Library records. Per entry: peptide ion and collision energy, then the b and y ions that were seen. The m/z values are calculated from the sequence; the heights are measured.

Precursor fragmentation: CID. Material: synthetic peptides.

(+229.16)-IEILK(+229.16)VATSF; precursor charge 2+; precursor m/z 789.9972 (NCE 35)
343.254,14 b(1)
472.297,36 b(2)
528.365,75 b(5)^2+
577.899,96 b(6)^2+
585.381,20 b(3)
613.418,100 b(7)^2+
663.942,96 b(8)^2+
698.465,58 b(4)
707.458,50 b(9)^2+
881.529,22 y(6)
994.613,24 y(7)
1055.723,6 b(5)
1107.698,21 y(8)
1154.791,4 b(6)
1225.828,4 b(7)
1236.740,25 y(9)

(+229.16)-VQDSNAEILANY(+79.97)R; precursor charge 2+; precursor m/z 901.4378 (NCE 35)
329.239,15 b(1)
418.149,4 y(2)
457.297,13 b(2)
515.242,5 y(8)^2+
532.192,8 y(3)
572.324,100 b(3)
603.229,23 y(4)
659.356,6 b(4)
716.313,26 y(5)
773.399,14 b(5)
829.397,27 y(6)
844.436,20 b(6)
958.439,4 y(7)
973.479,38 b(7)
1029.476,11 y(8)
1086.563,34 b(8)
1143.519,6 y(9)
1199.647,30 b(9)
1230.551,93 y(10)
1270.684,14 b(10)
1345.578,10 y(11)
1384.727,5 b(11)
1627.757,5 b(12)

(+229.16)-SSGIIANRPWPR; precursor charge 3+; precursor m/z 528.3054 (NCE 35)
175.119,9 y(1)
229.629,1 y(3)^2+
272.172,13 y(2)
278.156,5 y(4)^2+
317.202,5 b(1)
356.206,5 y(5)^2+
404.234,8 b(2)
413.228,4 y(6)^2+
448.746,5 y(7)^2+
458.251,7 y(3)
461.256,29 b(3)
505.288,7 y(8)^2+
514.806,35 b(8)^2+
555.304,100 y(4)
561.830,2 y(9)^2+
563.333,5 b(9)^2+
574.340,98 b(4)
590.341,9 y(10)^2+
633.857,12 y(11)^2+
656.372,91 b(10)^2+
687.424,43 b(5)
704.899,36 b(11)^2+
711.405,1 y(5)
758.461,15 b(6)
825.448,1 y(6)
872.504,8 b(7)
896.485,1 y(7)
1028.605,1 b(8)

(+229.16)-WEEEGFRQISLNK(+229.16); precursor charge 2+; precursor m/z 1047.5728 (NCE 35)
376.276,29 y(1)
416.250,19 b(1)
490.319,26 y(2)
544.343,3 y(7)^2+
545.292,42 b(2)
582.288,3 b(7)^2+
603.403,19 y(3)
617.877,1 y(8)^2+
646.317,64 b(8)^2+
674.335,51 b(3)
690.435,61 y(4)
702.859,4 b(9)^2+
710.909,46 y(10)^2+
746.375,7 b(10)^2+
775.430,67 y(11)^2+
803.519,93 y(5)
839.952,12 y(12)^2+
860.399,70 b(5)
931.577,41 y(6)
1007.467,25 b(6)
1087.678,13 y(7)
1163.568,29 b(7)
1234.747,6 y(8)
1291.768,100 y(9)
1404.711,32 b(9)
1420.811,29 y(10)
1491.743,10 b(10)
1549.854,22 y(11)
1604.827,17 b(11)
1678.896,14 y(12)
1718.870,25 b(12)